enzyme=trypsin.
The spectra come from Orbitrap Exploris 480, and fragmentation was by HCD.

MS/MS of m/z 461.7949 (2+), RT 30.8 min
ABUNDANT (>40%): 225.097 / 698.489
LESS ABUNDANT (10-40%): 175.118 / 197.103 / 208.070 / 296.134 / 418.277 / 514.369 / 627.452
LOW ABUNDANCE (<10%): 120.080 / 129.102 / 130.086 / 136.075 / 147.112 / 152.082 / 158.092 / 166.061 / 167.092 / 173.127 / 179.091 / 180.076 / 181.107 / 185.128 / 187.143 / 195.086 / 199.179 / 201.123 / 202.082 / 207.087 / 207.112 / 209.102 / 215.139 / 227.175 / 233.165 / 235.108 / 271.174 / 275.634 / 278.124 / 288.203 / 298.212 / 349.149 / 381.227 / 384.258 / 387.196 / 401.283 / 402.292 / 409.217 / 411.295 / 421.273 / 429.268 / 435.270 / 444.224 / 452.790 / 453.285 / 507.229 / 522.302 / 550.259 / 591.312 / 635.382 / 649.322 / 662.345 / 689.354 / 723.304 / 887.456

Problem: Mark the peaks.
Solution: {"y1": 175.12, "y2": 288.20, "y3": 401.28, "y4": 514.37, "y5": 627.45, "y6": 698.49, "y7^2+": 418.28, "b2": 225.10, "b3": 296.13, "b4": 409.22, "b5": 522.30, "b6": 635.38, "y1-NH3": 158.09, "y2-NH3": 271.17, "y3-NH3": 384.26, "b2-H2O": 207.09, "b3-H2O": 278.12, "a2": 197.10, "prec-H2O^2+": 452.79, "internal HA-CO": 181.11, "internal AL": 185.13, "internal LL-CO": 199.18, "internal HA": 209.10, "internal LL": 227.18, "internal ALL": 298.21, "internal ALLI": 411.30, "internal HALL": 435.27}

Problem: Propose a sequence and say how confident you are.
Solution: SHALLIIR
Match probability: 99%
Lower-ranked matches: none

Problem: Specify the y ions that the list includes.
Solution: y1, y2, y3, y4, y5, y6 and y7.

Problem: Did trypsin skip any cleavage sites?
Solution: No site was missed.

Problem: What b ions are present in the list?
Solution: b2, b3, b4, b5 and b6.